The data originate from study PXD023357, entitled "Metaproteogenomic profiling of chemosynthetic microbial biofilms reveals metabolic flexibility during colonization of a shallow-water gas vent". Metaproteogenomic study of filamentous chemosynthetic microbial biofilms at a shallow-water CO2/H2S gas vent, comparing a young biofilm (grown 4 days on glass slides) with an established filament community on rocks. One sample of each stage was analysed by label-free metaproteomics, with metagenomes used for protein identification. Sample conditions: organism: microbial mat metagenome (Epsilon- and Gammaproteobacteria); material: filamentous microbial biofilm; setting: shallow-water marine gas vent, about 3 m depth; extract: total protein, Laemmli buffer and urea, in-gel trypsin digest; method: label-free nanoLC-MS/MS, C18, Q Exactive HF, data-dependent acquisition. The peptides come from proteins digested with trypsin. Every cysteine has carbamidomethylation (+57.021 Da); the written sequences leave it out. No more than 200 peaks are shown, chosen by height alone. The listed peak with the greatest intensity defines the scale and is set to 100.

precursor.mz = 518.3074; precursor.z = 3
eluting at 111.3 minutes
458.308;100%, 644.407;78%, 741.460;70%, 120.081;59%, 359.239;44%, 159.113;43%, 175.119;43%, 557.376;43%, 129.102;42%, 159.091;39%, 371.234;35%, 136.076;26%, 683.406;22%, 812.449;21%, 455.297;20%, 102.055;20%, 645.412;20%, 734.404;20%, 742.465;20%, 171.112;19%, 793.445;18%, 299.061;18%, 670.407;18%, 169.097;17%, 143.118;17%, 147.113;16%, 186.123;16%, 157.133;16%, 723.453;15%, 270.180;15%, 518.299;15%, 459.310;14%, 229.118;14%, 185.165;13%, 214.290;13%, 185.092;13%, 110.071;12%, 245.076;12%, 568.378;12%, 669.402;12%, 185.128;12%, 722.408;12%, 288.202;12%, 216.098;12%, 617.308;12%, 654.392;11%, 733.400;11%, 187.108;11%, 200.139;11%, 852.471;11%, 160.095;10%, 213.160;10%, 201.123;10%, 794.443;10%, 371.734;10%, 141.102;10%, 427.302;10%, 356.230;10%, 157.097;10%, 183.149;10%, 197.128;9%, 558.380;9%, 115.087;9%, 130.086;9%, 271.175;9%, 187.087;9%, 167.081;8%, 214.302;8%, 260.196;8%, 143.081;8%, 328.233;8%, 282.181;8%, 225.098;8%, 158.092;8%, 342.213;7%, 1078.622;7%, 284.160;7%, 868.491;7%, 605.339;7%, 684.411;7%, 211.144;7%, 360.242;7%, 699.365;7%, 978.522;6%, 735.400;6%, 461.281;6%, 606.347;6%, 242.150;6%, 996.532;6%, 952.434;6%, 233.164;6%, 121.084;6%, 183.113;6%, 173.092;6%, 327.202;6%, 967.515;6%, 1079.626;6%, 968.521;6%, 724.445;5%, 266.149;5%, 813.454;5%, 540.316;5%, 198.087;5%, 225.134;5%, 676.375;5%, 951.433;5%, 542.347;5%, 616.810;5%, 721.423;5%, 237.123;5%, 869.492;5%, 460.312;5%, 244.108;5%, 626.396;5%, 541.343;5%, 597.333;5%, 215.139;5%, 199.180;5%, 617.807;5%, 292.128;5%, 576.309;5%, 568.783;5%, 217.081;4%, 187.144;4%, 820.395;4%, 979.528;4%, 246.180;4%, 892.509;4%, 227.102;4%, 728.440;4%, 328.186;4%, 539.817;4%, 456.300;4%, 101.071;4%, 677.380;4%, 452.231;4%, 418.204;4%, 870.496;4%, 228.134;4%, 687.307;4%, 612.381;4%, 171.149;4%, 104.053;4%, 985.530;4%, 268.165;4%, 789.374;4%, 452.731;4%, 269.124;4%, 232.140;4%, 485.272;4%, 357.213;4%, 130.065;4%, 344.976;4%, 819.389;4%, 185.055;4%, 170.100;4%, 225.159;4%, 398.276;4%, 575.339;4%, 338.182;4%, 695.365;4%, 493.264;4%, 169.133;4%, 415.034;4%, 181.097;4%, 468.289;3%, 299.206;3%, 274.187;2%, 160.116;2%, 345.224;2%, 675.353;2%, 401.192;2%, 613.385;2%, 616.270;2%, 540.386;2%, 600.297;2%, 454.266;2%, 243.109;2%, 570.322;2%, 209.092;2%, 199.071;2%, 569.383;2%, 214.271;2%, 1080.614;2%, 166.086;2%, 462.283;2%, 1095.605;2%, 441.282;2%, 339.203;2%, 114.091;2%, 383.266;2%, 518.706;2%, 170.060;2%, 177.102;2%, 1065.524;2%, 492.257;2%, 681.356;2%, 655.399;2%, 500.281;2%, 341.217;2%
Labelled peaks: 102.055 -> imm E | 143.118 -> int(GI-CO) | 157.097 -> int(PS-CO) | 157.133 -> int(AI-CO) | 158.092 -> y1-NH3 | 159.113 -> int(SV-CO) | 160.116 -> int(SV-CO)+i | 167.081 -> int(PS-H2O) | 169.097 -> b2-NH3 | 170.100 -> b2-NH3+i | 171.112 -> int(GI) | 175.119 -> y1 | 185.092 -> int(PS) | 185.128 -> int(AI) | 185.165 -> int(IV-CO) | 186.123 -> b2 | 187.108 -> int(SV) | 201.123 -> int(LD-CO) | 209.092 -> int(EP-H2O) | 213.160 -> int(IV) | 217.081 -> int(DE-CO) | 225.134 -> b3-H2O | 227.102 -> int(EP) | 229.118 -> int(LD) | 245.076 -> int(DE) | 266.149 -> int(PSV-H2O) | 270.180 -> int(GIV) | 271.175 -> y2-NH3 | 284.160 -> int(PSV) | 288.202 -> y2 | 299.206 -> int(KGI) | 328.186 -> int(VLD) | 328.233 -> a4 | 339.203 -> b4-NH3 | 356.230 -> b4 | 357.213 -> int(SVVA) | 359.239 -> y3 | 360.242 -> y3+i | 371.234 -> y7^2 | 371.734 -> y7^2+i | 383.266 -> int(GIVL) | 398.276 -> int(KGIV) | 427.302 -> a5 | 441.282 -> y4-NH3 | 454.266 -> int(PSVVA) | 455.297 -> b5 | 456.300 -> b5+i | 458.308 -> y4 | 459.310 -> y4+i | 460.312 -> y4+2i | 493.264 -> y9^2 | 540.386 -> a6 | 557.376 -> y5 | 558.380 -> y5+i | 568.378 -> b6 | 569.383 -> b6+i | 626.396 -> y6-H2O | 644.407 -> y6 | 645.412 -> y6+i | 683.406 -> b7 | 684.411 -> b7+i | 723.453 -> y7-H2O | 741.460 -> y7 | 742.465 -> y7+i | 812.449 -> b8 | 813.454 -> b8+i | 967.515 -> y9-H2O | 968.521 -> y9-H2O+i | 978.522 -> b10-H2O | 979.528 -> b10-H2O+i | 985.530 -> y9 | 996.532 -> b10 | 1095.605 -> b11
Top candidate: GKGIVLDEPSVVAIR
Confidence: confident, 99%
Runners-up: none
Mods: none; Chemical formula: C69H121N19O21; Precursor error: +1.2 ppm; Matched intensity: 54%; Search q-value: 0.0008